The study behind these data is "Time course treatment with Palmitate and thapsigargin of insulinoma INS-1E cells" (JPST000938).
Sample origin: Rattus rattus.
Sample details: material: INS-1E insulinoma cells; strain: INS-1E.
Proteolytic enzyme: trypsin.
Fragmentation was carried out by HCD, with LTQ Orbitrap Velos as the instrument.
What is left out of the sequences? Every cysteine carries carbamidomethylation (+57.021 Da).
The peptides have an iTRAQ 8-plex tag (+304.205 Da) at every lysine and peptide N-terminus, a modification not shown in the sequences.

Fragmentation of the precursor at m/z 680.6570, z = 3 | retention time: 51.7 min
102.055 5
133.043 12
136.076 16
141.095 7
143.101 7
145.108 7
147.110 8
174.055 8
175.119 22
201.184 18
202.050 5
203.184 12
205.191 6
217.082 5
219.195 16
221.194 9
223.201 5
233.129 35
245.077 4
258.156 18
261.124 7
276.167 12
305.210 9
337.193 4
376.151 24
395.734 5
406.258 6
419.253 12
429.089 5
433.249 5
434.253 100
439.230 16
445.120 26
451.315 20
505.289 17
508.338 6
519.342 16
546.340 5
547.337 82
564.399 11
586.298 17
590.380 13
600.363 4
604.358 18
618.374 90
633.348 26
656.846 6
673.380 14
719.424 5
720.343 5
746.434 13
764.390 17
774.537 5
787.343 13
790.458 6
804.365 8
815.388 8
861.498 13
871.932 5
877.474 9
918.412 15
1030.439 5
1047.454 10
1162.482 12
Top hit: ELAPYDENW[+31.9898]FYTR - 0.90
Modified residues: dioxidation on W9
Chemical formula: C87[13C]7H130N21[15N]O29
Mass error: -4.3 ppm
Intensity explained: 59%
Cleavages seen: 11 of 12
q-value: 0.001
Residues whose order the peaks leave open: P4-Y5
Peak identities:
102.055 5 imm E
133.043 12 n/a
136.076 16 imm Y
141.095 7 n/a
143.101 7 n/a
145.108 7 n/a
147.110 8 n/a
174.055 8 n/a
175.119 22 y1
201.184 18 n/a
202.050 5 n/a
203.184 12 n/a
205.191 6 n/a
217.082 5 DE-CO internal
219.195 16 n/a
221.194 9 n/a
223.201 5 n/a
233.129 35 PY-CO internal
245.077 4 DE internal
258.156 18 y2-H2O
261.124 7 PY internal
276.167 12 y2
305.210 9 cleaved tag
337.193 4 n/a
376.151 24 PYD internal
395.734 5 n/a
406.258 6 a1
419.253 12 n/a
429.089 5 n/a
433.249 5 n/a
434.253 100 b1
439.230 16 y3
445.120 26 n/a
451.315 20 n/a
505.289 17 n/a
508.338 6 n/a
519.342 16 a2
546.340 5 n/a
547.337 82 b2
564.399 11 n/a
586.298 17 y4
590.380 13 a3
600.363 4 b3-H2O
604.358 18 n/a
618.374 90 b3
633.348 26 n/a
656.846 6 n/a
673.380 14 n/a
719.424 5 n/a
720.343 5 n/a
746.434 13 n/a
764.390 17 n/a
774.537 5 n/a
787.343 13 y5-NH3
790.458 6 n/a
804.365 8 y5
815.388 8 n/a
861.498 13 n/a
871.932 5 n/a
877.474 9 n/a
918.412 15 y6
1030.439 5 n/a
1047.454 10 y7
1162.482 12 y8